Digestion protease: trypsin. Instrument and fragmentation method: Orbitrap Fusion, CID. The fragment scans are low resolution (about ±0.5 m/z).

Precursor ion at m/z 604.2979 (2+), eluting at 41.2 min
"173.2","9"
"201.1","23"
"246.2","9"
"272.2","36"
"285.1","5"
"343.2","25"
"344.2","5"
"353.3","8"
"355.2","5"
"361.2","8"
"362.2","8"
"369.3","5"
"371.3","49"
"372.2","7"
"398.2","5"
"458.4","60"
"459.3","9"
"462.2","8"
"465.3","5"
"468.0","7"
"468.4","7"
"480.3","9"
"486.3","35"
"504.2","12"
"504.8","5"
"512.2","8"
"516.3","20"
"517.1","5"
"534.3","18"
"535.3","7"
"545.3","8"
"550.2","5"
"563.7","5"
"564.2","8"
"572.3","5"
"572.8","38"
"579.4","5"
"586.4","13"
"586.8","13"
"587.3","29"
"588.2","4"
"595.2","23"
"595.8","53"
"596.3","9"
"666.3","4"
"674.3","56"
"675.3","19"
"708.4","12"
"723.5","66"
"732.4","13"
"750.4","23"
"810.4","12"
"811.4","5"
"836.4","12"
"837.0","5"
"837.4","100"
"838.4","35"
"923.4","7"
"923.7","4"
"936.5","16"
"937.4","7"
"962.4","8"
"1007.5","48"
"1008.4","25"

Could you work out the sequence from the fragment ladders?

The precursor is at m/z 604.2979, its charge is 2+, and its neutral mass is 1206.581 Da.

y series read C-terminus first; origin at water plus a proton (19.018):
y2 246.2: +227.2 = a mass that would fit A + R, or K/Q + V, or L/I + N
y3 361.2: +115.0 = D
y4 458.4: +97.2 = P
y5 587.3: +128.9 = E
y6 674.3: +87.0 = S
y7 837.4: +163.1 = Y
y8 936.5: +99.1 = V
y9 1007.5: +71.0 = A
Last y -> MH+ (whole peptide): 200.1 = a mass that would fit A + E, or L/I + S, or T + V

The b-ion series, read from the N-terminus, with a start of 1.007 (one proton):
b2 201.1: +200.1 = a mass that would fit A + E, or L/I + S, or T + V
b3 272.2: +71.1 = A
b4 371.3: +99.1 = V
b5 534.3: +163.0 = Y
b7 750.4: +216.1 = a mass that would fit D + T, or E + S
b9 962.4: +212.0 = a mass that would fit D + P, or L/I + V
MH+ - H2O - last b ion: 227.2 = a mass that would fit A + R, or K/Q + V, or L/I + N

These singly charged ions give only part of the sequence: {200.1}AVYSEPD{227.2}.

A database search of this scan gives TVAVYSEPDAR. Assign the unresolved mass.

The gap of 200.1 is TV, calculated 200.116.
The gap of 227.2 is AR, calculated 227.138.
Peptide mass: 1206.588 Da (calculated).

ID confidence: 99%
Assignments: 173.2 a2; 201.1 b2; 246.2 y2; 272.2 b3; 343.2 y3-H2O or a4; 353.3 b4-H2O; 361.2 y3; 371.3 b4; 372.2 b4 isotope; 458.4 y4; 459.3 y4 isotope; 504.2 y9^2+; 516.3 b5-H2O; 517.1 b5-H2O isotope; 534.3 b5; 535.3 b5 isotope; 587.3 y5; 588.2 y5 isotope; 595.8 precursor-H2O^2+; 674.3 y6; 675.3 y6 isotope; 732.4 b7-H2O; 750.4 b7; 837.4 y7; 838.4 y7 isotope; 936.5 y8; 937.4 y8 isotope; 962.4 b9; 1007.5 y9; 1008.4 y9 isotope